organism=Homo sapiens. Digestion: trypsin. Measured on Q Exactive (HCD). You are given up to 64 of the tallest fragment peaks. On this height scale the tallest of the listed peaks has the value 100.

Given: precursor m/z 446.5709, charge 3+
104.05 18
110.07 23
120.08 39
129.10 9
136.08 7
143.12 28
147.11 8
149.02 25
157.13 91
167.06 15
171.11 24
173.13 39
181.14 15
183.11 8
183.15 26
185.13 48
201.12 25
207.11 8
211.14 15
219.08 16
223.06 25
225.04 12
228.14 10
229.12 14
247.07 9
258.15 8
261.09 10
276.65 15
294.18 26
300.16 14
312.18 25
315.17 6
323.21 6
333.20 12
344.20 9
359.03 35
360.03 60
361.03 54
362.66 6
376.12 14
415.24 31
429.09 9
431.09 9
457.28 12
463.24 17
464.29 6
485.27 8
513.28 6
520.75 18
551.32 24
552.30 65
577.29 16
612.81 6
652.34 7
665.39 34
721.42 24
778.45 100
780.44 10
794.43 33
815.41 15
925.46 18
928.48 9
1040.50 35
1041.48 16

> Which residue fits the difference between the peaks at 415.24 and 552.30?
It works out to 137.06, which fits histidine (H) (residue mass 137.06).

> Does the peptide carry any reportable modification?
Yes, a heavy SILAC label on R11.

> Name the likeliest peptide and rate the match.
LALDMEIHAYR[Label:13C(6)] [high]

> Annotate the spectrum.
104.05 is immonium M, 110.07 is immonium H, 136.08 is immonium Y, 157.13 is a2, 181.14 is y1, 185.13 is b2, 276.65 is y4++, 300.16 is int(ALD), 333.20 is y5++, 344.20 is y2, 376.12 is int(DME), 415.24 is y3, 463.24 is y7++, 520.75 is y8++, 552.30 is y4, 577.29 is y9++, 612.81 is y10++, 665.39 is y5, 794.43 is y6, 925.46 is y7, 1040.50 is y8

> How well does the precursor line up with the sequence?
The calculated m/z comes out at 446.5708, for an error of +0.3 ppm.